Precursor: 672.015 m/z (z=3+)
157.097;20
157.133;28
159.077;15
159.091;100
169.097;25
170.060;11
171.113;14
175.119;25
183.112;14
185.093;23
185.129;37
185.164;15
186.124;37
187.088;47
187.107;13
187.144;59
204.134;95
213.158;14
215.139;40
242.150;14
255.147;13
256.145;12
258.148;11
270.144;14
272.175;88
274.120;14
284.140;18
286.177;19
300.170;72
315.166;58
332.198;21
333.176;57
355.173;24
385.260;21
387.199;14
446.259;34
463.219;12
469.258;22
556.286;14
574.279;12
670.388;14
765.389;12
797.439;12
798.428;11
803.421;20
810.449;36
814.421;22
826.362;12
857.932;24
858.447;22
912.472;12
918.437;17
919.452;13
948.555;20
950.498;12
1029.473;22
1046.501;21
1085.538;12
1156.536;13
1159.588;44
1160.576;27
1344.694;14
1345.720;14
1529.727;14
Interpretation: LWSPWK[Carbamidomethyl]LQDDELIEGK
Probability: 0.70
Precursor neutral mass: 2013.023 Da
Ions assigned: y2 (204.134); y3 (333.176); y4 (446.259); y7 (803.421); y8 (918.437); y9 (1046.501); y10 (1159.588); y11 (1344.694); y13²⁺ (814.421); y14²⁺ (857.932); b2 (300.170); b3 (387.199); y2-H2O (186.124); y2-NH3 (187.107); y3-H2O (315.166); y9-NH3 (1029.473); a2 (272.175); int(SP-CO) (157.097); int(SP) (185.093); int(LQ) (242.150); int(PW-CO) (256.145); int(WS) (274.120); int(PW) (284.140); int(PWK[Carbamidomethyl]) (469.258); int(SPWK[Carbamidomethyl]) (556.286); Imm-W (159.091)

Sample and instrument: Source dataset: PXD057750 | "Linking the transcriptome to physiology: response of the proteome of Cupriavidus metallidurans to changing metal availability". The sample comes from Cupriavidus metallidurans CH34. The sample: medium: Tris-buffered mineral salt medium with sodium gluconate. Digestion was done with trypsin. Instrument = Orbitrap Exploris 480; fragmentation = HCD.